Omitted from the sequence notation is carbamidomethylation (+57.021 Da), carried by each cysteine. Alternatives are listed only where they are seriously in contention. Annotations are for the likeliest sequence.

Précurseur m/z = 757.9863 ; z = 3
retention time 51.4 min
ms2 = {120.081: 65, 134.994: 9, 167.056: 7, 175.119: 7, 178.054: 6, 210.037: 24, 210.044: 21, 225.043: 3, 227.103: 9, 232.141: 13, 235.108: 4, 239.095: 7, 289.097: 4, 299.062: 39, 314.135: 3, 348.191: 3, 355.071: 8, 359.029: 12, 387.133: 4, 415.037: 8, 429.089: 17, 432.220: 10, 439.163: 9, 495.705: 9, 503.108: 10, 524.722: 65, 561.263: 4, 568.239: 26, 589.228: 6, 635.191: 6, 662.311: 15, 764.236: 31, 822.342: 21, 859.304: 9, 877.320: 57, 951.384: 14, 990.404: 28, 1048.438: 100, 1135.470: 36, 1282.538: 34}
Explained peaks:
| m/z | ion |
|---|---|
| 175.12 | y1 |
| 232.14 | y2 |
| 432.22 | y4 |
| 561.26 | y5 |
| 662.31 | y6 |
| 822.34 | y7 |
| 951.38 | y8 |
| 1048.44 | y9 |
| 524.72 | y9++ |
| 1135.47 | y10 |
| 568.24 | y10++ |
| 1282.54 | y11 |
| 289.10 | b2 |
| 635.19 | b5 |
| 764.24 | b6 |
| 877.32 | b7 |
| 990.40 | b8 |
| 859.30 | b7-H2O |
| 227.10 | int(PE) |
| 235.11 | int(FS) |
| 314.14 | int(SPE) |
| 348.19 | int(IFS) |
| 387.13 | int(PEC) |
| 120.08 | F immonium |
Suggested sequence: CQACDEIIFSPECTEAEGR - secure, 99%
PTMs: only the fixed ones; Mass error: +5.7 ppm; Protein: Prickle planar cell polarity protein 3 (PRICKLE3, O43900); Protein positions: 251-269; Taxon: Homo sapiens; Precursor neutral mass: 2270.937 Da

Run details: The sample was prepared from Homo sapiens. Sample details: strain: U2OS; material: cells; method: Q Exactive HF; fraction: F1. The enzyme used for digestion was trypsin. Spectra were acquired by HCD fragmentation.